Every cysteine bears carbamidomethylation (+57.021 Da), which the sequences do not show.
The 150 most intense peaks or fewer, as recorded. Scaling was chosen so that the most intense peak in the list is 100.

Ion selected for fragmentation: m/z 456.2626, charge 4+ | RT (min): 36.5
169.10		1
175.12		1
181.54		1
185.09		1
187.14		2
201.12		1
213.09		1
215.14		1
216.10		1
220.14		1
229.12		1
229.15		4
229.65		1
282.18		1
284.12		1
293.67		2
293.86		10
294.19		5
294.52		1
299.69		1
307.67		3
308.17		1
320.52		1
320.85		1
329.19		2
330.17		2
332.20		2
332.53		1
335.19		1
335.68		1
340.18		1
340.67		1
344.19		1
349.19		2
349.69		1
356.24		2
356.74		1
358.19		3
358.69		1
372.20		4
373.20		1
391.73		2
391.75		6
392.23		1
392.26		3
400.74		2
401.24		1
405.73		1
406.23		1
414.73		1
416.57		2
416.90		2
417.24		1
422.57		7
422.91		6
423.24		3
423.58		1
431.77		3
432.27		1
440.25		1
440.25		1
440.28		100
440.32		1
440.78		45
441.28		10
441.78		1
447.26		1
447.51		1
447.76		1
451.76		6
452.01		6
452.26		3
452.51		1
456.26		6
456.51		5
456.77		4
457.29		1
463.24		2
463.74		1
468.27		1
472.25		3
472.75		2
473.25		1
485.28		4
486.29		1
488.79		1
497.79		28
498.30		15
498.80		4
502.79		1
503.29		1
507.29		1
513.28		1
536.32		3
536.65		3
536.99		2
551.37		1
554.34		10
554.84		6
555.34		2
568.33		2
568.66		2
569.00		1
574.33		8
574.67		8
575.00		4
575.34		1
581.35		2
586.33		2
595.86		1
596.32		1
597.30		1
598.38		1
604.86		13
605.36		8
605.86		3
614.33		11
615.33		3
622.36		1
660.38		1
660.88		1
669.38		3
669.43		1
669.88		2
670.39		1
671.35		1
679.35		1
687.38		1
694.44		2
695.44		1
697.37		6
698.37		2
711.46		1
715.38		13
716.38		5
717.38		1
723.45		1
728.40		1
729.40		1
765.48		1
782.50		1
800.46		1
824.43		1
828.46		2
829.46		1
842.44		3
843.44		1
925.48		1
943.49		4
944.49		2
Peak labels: 169.10 -> int(PA); 175.12 -> y1; 185.09 -> int(DP-28); 187.14 -> int(TL-28); 201.12 -> int(LD-28); 213.09 -> int(DP); 215.14 -> int(TL); 216.10 -> b2; 229.12 -> int(LD); 282.18 -> int(PAL); 284.12 -> int(DPA); 293.86 -> y8(3+); 294.19 -> y8(3+) isotope; 294.52 -> y8(3+) 2nd isotope; 299.69 -> y5(2+); 307.67 -> b5(2+); 308.17 -> b5(2+) isotope; 329.19 -> y3; 330.17 -> int(TLD); 332.20 -> y9(3+); 332.53 -> y9(3+) isotope; 349.19 -> b6-18(2+); 349.69 -> b6-18(2+) isotope; 356.24 -> y6(2+); 356.74 -> y6(2+) isotope; 358.19 -> b6(2+); 358.69 -> b6(2+) isotope; 372.20 -> b3; 373.20 -> b3 isotope; 391.75 -> y7(2+); 392.26 -> y7(2+) isotope; 405.73 -> b7-18(2+); 406.23 -> b7-18(2+) isotope; 414.73 -> b7(2+); 431.77 -> y8-17(2+); 432.27 -> y8-17(2+) isotope; 440.28 -> y8(2+); 440.78 -> y8(2+) isotope; 441.28 -> y8(2+) 2nd isotope; 441.78 -> y8(2+) 3rd isotope; 451.76 -> prec-18(4+); 452.01 -> prec-17(4+); 452.26 -> prec-17(4+) isotope; 452.51 -> prec-17(4+) 2nd isotope; 456.26 -> prec(4+); 456.51 -> prec(4+) isotope; 456.77 -> prec(4+) 2nd isotope; 457.29 -> a4; 463.24 -> b8-18(2+); 463.74 -> b8-18(2+) isotope; 468.27 -> y4-17; 472.25 -> b8(2+); 472.75 -> b8(2+) isotope; 473.25 -> b8(2+) 2nd isotope; 485.28 -> b4; 486.29 -> b4 isotope; 488.79 -> y9-18(2+); 497.79 -> y9(2+); 498.30 -> y9(2+) isotope; 498.80 -> y9(2+) 2nd isotope; 513.28 -> int(NRIE); 536.32 -> y14(3+); 536.65 -> y14(3+) isotope; 536.99 -> y14(3+) 2nd isotope; 551.37 -> int(PALIR); 554.34 -> y10(2+); 554.84 -> y10(2+) isotope; 555.34 -> y10(2+) 2nd isotope; 574.33 -> y15(3+); 574.67 -> y15(3+) isotope; 575.00 -> y15(3+) 2nd isotope; 575.34 -> y15(3+) 3rd isotope; 581.35 -> y5-17; 586.33 -> a5; 595.86 -> y11-18(2+); 596.32 -> b5-18; 597.30 -> b5-17; 598.38 -> y5; 604.86 -> y11(2+); 605.36 -> y11(2+) isotope; 605.86 -> y11(2+) 2nd isotope; 614.33 -> b5; 615.33 -> b5 isotope; 660.38 -> b12-18(2+); 660.88 -> b12-18(2+) isotope; 669.38 -> b12(2+); 669.88 -> b12(2+) isotope; 670.39 -> b12(2+) 2nd isotope; 687.38 -> a6; 694.44 -> y6-17; 695.44 -> y6-17 isotope; 697.37 -> b6-18; 698.37 -> b6-18 isotope; 711.46 -> y6; 715.38 -> b6; 716.38 -> b6 isotope; 717.38 -> b6 2nd isotope; 765.48 -> y7-17; 782.50 -> y7; 800.46 -> a7; 828.46 -> b7; 829.46 -> b7 isotope; 925.48 -> b8-18; 943.49 -> b8; 944.49 -> b8 isotope
Peptide matches:
* TNRIETLDPALIRPGR, confident
Calculated mass: 1821.0221 Da
Precursor error: -0.4 ppm
Matched intensity: 88%
Species: Homo sapiens
Precursor neutral mass: 1821.021 Da
Peptide ends: one end was not made by the enzyme

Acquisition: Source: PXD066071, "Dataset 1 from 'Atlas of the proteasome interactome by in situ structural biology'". The specimen is from Homo sapiens. Sample conditions: treatment: in situ SDA crosslinking with UV; fraction: SEC fraction 9. Proteins were proteolysed with trypsin. Run on Orbitrap Eclipse.